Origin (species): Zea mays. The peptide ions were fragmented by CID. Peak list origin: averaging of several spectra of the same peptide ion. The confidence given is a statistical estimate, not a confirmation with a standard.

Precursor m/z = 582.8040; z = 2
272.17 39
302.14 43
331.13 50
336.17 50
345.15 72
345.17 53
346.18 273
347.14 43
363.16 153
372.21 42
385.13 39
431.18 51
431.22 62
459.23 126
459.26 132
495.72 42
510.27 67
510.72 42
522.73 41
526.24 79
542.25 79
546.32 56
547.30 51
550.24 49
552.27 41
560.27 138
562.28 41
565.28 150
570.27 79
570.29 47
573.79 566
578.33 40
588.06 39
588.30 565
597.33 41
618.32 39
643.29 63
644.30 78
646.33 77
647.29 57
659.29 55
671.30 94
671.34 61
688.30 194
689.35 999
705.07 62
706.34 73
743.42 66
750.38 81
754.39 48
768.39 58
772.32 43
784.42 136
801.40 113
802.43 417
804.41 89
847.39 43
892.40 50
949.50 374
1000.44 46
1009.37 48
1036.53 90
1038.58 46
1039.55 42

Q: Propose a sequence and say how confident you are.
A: QSFLTELGNR [confident]

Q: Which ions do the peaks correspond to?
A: 689.35 = y6, 573.79 = parent-H2O(2+), 588.30 = y5, 802.43 = y7, 949.50 = y8, 346.18 = y3, 363.16 = b3, 560.27 = b5-NH3, 784.42 = y7-H2O, 459.26 = y4, 801.40 = b7-H2O, 1036.53 = y9, 706.34 = b6, 671.34 = y6-H2O, 570.29 = y5-H2O

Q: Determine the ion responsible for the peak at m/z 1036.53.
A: What appears at m/z 1036.53 is y9, namely the last 9 residues (SFLTELGNR), charge 1+.

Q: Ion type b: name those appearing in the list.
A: b3 and b6.

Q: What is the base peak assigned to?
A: The annotation at m/z 689.35 is y6, which stands for the last 6 residues (TELGNR), charge 1+.